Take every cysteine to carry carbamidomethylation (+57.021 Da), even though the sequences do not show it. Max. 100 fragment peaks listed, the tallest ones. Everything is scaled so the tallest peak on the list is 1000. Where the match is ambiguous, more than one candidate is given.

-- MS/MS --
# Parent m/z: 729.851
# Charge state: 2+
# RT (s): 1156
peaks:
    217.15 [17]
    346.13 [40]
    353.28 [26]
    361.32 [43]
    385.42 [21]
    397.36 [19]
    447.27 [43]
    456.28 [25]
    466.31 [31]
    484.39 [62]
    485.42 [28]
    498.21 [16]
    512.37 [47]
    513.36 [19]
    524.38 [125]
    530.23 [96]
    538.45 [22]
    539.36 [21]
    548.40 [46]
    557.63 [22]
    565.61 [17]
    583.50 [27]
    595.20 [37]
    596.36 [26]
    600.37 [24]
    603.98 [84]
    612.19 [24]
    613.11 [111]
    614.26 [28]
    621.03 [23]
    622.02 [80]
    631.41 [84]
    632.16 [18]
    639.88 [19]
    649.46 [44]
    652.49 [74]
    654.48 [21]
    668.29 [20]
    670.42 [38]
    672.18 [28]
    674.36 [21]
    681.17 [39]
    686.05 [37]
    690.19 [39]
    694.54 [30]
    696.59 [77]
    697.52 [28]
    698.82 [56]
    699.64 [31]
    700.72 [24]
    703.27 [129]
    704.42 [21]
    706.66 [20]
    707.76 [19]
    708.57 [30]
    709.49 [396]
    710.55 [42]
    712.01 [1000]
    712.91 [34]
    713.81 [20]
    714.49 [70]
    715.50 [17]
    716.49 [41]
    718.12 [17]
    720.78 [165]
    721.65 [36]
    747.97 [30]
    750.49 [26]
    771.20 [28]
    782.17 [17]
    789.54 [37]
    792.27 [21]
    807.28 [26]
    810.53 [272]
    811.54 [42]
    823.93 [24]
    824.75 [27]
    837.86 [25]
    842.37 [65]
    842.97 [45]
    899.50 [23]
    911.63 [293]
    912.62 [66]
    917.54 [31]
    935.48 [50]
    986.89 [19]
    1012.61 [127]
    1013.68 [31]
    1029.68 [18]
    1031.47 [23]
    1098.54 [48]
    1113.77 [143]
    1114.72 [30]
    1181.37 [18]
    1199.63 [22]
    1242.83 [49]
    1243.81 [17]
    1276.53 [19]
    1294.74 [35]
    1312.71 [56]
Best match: SEETTTTGQYTIK
Probability: 99%
Formula: C61H99N15O26; Calculated monoisotopic mass: 1457.6886 Da; Backbone bonds with an ion: 11 of 12; Taxon: Bacillus subtilis; Observed mass: 1457.687 Da; Peptide ends: one end was not made by the enzyme
Ion assignments:
361.32,y3
524.38,y4
652.49,y5
709.49,y6
810.53,y7
911.63,y8
1012.61,y9
1113.77,y10
217.15,b2
346.13,b3
447.27,b4
649.46,b6
750.49,b7
935.48,b9
1098.54,b10
1199.63,b11
1312.71,b12
613.11,y11-H2O(2+)
530.23,b5-H2O
631.41,b6-H2O
917.54,b9-H2O
1294.74,b12-H2O
720.78,prec-H2O(2+)
710.55,y6 13C
811.54,y7 13C
912.62,y8 13C
1013.68,y9 13C
1114.72,y10 13C

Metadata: The sample under study is from Bacillus subtilis subsp. subtilis str. 168. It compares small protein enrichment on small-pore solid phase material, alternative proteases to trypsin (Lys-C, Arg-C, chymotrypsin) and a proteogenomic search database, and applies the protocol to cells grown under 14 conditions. Sample conditions: strain: 168 trp+; material: cells (intracellular proteins); extract: Arg-C digest; method: LTQ Orbitrap Elite, CID. The digesting enzyme was trypsin. Fragmentation was carried out by CID. Expect fragment mass errors of up to 0.5 m/z.